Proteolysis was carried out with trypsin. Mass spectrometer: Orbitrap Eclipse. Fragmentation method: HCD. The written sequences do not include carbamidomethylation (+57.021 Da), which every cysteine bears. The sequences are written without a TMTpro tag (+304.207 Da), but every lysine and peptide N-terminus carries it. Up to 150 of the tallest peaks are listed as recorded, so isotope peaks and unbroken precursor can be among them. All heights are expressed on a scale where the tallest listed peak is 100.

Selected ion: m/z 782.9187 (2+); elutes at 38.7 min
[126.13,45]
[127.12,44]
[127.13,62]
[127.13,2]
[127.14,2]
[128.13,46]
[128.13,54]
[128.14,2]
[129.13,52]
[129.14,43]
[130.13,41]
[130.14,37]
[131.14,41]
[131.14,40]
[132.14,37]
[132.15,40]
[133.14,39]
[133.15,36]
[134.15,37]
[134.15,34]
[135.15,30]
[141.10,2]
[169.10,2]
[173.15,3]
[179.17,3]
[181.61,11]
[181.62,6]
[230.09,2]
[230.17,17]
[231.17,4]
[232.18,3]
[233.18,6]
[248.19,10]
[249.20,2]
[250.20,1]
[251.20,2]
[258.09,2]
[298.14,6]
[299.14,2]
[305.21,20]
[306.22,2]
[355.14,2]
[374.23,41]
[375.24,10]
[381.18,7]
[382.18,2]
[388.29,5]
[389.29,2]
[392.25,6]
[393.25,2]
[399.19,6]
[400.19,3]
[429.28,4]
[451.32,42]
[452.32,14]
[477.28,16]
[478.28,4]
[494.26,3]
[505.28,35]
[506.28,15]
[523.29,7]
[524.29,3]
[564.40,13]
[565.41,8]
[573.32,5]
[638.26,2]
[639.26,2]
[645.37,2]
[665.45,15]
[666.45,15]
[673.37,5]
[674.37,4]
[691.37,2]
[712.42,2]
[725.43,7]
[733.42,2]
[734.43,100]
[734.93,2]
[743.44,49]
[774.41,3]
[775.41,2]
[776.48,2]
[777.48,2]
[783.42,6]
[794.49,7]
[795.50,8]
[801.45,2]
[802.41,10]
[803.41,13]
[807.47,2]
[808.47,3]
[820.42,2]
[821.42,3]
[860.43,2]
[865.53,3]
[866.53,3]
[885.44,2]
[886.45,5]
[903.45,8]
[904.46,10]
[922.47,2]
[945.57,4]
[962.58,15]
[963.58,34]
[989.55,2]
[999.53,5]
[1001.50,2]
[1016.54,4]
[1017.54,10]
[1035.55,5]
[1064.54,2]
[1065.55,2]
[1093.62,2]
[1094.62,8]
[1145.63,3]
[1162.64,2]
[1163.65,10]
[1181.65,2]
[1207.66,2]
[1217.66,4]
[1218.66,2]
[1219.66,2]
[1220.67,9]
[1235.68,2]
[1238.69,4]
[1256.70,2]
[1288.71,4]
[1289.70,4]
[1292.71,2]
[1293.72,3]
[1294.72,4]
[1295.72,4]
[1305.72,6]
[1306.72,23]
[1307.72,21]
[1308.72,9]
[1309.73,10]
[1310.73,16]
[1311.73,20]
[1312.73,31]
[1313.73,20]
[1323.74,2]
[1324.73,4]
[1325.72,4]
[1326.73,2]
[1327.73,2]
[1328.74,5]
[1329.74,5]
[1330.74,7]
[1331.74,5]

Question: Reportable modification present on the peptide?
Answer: Yes. What should be reported: phosphorylation on S1.

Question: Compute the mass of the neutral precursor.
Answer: The neutral mass is 1563.823 Da, from (m/z − 1.00728) × 2.

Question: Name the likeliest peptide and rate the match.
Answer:
1) S[+79.9663]MPAETIK (confidence 0.99)

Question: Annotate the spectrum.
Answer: [(127.13, "reporter"), (128.13, "reporter"), (129.13, "reporter"), (128.13, "reporter"), (126.13, "reporter"), (127.12, "reporter"), (129.14, "reporter"), (451.32, "y1"), (130.13, "reporter"), (131.14, "reporter"), (131.14, "reporter"), (132.15, "reporter"), (133.14, "reporter"), (130.14, "reporter"), (134.15, "reporter"), (132.14, "reporter"), (133.15, "reporter"), (505.28, "b2-H3PO4"), (134.15, "reporter"), (135.15, "reporter"), (305.21, "intact tag"), (665.45, "y3"), (506.28, "b2-H3PO4 isotope"), (962.58, "y6"), (452.32, "y1 isotope"), (564.40, "y2"), (802.41, "b5-H3PO4"), (565.41, "y2 isotope"), (903.45, "b6-H3PO4"), (794.49, "y4"), (673.37, "b4-H3PO4"), (674.37, "b4-H3PO4 isotope"), (1016.54, "b7-H3PO4"), (865.53, "y5"), (776.48, "y4-H2O"), (306.22, "intact tag isotope"), (777.48, "y4-H2O isotope"), (1093.62, "y7"), (127.13, "reporter"), (128.14, "reporter"), (127.14, "reporter")]

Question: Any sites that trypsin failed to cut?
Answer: No missed cleavages.